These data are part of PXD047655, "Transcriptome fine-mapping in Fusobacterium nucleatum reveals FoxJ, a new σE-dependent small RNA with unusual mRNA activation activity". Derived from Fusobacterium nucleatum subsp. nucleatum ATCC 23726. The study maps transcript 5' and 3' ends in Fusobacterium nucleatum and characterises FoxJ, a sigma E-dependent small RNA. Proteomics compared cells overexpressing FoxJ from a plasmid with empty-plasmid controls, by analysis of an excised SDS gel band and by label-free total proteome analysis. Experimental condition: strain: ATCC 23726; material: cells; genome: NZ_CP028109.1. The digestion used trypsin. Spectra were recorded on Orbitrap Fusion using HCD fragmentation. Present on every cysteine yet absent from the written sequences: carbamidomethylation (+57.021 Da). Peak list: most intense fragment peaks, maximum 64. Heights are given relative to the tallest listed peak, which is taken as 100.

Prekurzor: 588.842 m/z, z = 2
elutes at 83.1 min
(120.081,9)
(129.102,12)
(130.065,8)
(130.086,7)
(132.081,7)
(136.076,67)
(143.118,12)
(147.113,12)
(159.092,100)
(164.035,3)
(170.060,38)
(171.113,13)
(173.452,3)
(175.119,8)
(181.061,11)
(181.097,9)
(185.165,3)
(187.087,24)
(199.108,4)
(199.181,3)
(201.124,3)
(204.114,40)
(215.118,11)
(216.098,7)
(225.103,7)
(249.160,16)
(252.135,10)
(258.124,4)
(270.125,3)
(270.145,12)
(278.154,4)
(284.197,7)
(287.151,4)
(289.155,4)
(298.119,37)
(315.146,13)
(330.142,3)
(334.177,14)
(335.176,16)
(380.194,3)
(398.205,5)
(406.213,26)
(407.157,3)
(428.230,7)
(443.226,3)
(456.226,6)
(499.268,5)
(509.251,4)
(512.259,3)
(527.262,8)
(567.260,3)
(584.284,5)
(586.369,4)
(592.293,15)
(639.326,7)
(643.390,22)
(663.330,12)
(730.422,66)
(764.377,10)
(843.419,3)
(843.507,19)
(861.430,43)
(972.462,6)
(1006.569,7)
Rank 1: GIYISGGGALLR
Estimated probability: 0.99
Competing matches: none
Calculated mass: 1175.6663 Da
Backbone bonds with an ion: 6 of 11
Explained peaks: Y immonium (136.076); a2 (143.118); b2 (171.113); y1 (175.119); b3 (334.177); y6 (586.369); y7 (643.390); y8 (730.422); y9 (843.507); y10 (1006.569)